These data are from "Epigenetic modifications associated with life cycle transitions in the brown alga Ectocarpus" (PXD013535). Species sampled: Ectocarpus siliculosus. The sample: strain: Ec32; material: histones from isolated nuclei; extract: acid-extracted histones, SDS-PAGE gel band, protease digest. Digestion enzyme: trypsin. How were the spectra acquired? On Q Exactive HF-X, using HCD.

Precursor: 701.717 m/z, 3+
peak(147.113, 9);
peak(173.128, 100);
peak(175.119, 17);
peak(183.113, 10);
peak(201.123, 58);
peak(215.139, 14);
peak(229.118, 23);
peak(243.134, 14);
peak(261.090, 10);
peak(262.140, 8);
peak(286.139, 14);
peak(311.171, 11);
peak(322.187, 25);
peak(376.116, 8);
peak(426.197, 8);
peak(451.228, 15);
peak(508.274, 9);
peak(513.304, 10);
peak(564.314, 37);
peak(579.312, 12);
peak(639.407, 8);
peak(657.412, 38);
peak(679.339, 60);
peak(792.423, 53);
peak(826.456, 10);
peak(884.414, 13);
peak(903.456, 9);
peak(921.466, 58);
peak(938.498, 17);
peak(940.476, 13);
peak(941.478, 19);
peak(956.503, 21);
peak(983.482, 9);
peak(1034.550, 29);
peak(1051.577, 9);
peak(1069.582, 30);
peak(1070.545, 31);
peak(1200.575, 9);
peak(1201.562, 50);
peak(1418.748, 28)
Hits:
- LDGASLKPSSILELDLEFR [99%]
Molecular formula: C94H155N23O31
Intensity explained: 58%
Bond coverage: 12 of 18
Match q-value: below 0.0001
Source protein: SHSP domain-containing protein (Esi_0255_0014, D7FTP7)
Location: 265-283
Observed mass: 2102.129 Da
Residues whose order the peaks leave open: L1-D2, A4-K7, P8-S10
Peak identities:
* 175.119 = y1
* 322.187 = y2
* 451.228 = y3
* 564.314 = y4
* 679.339 = y5
* 792.423 = y6
* 921.466 = y7
* 1034.550 = y8
* 1418.748 = y12
* 229.118 = b2
* 286.139 = b3
* 956.503 = b10
* 1069.582 = b11
* 903.456 = y7-H2O
* 426.197 = b5-H2O
* 938.498 = b10-H2O
* 1051.577 = b11-H2O
* 201.123 = a2
* 215.139 = internal LE-CO
* 243.134 = internal LE